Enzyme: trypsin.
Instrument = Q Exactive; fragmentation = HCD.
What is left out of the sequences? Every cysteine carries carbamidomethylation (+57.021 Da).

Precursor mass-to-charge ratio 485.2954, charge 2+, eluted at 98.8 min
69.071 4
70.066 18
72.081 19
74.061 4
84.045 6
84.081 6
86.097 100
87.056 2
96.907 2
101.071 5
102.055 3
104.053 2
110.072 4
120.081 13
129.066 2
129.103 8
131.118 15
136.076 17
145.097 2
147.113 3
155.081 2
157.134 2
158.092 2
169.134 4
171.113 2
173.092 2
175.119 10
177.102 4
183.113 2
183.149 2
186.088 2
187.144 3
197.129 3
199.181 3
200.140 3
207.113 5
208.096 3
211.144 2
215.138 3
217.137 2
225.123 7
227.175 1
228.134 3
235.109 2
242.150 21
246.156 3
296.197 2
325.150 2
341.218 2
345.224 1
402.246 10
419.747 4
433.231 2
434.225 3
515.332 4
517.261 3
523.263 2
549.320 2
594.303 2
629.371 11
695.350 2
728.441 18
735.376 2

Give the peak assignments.
175.119: y1 +R, 246.156: y2 +A, 345.224: y3 +V, 402.246: y4 +G, 515.332: y5 +L, 629.371: y6 +N, 728.441: y7 +V, 242.150: b2 +IQ, 341.218: b3 +V, 158.092: y1-17, 225.123: b2-17, 171.113: int. LG, 200.140: int. QV-28, 228.134: int. QV, 72.081: immonium V, 84.045: immonium Q-17, 86.097: immonium L/I, 87.056: immonium N, 101.071: immonium Q

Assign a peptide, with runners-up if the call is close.
IQVNLGVAR [very strong, 99%]

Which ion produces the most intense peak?
The m/z 86.097 peak is immonium L/I, meaning the immonium ion of leucine or isoleucine.